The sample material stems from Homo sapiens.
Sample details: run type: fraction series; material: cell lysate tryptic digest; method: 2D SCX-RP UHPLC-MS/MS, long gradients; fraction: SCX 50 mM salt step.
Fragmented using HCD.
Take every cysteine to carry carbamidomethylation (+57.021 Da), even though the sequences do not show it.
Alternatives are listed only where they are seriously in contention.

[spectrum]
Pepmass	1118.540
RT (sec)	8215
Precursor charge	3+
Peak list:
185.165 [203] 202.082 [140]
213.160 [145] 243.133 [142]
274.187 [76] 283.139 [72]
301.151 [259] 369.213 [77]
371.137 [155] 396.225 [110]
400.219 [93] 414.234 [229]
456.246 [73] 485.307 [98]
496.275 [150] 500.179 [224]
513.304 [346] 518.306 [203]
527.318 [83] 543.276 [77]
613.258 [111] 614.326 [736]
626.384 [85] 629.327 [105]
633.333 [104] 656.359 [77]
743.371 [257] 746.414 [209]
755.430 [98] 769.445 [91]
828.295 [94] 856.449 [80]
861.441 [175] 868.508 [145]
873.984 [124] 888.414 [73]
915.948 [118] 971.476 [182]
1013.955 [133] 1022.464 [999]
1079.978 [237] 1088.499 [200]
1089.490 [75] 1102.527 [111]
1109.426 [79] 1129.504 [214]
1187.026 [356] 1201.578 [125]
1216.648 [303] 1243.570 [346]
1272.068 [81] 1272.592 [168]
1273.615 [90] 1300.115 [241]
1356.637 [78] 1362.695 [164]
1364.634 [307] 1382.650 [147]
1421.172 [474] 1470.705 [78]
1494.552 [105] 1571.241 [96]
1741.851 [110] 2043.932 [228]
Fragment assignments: 518.306 = y_4; 633.333 = y_5; 746.414 = y_6; 861.441 = y_7; 2043.932 = y_18; 1022.464 = y_18^2; 1079.978 = y_19^2; 1129.504 = y_20^2; 1187.026 = y_21^2; 1243.570 = y_22^2; 1300.115 = y_23^2; 1364.634 = y_24^2; 1421.172 = y_25^2; 1470.705 = y_26^2; 1571.241 = y_28^2; 213.160 = b_2; 414.234 = b_4; 513.304 = b_5; 626.384 = b_6; 755.430 = b_7; 868.508 = b_8; 1013.955 = y_18-17^2; 396.225 = b_4-18; 496.275 = b_5-17; 185.165 = a_2; 485.307 = a_5; 202.082 = SN internal; 243.133 = IE internal; 283.139 = VSN-18 internal; 301.151 = VSN internal; 400.219 = VSNV internal; 456.246 = NVIE internal
Peptide call: LVSNVIELLDVDPNDQEEDGANIDLDSQRK
Match confidence: strong, 90%
Mods: none
Formula: C140H229N39O56
Theoretical neutral mass: 3352.6270 Da
Intensity explained: 60%
Bond coverage: 14 of 29
Taxon: Homo sapiens
Precursor neutral mass: 3352.598 Da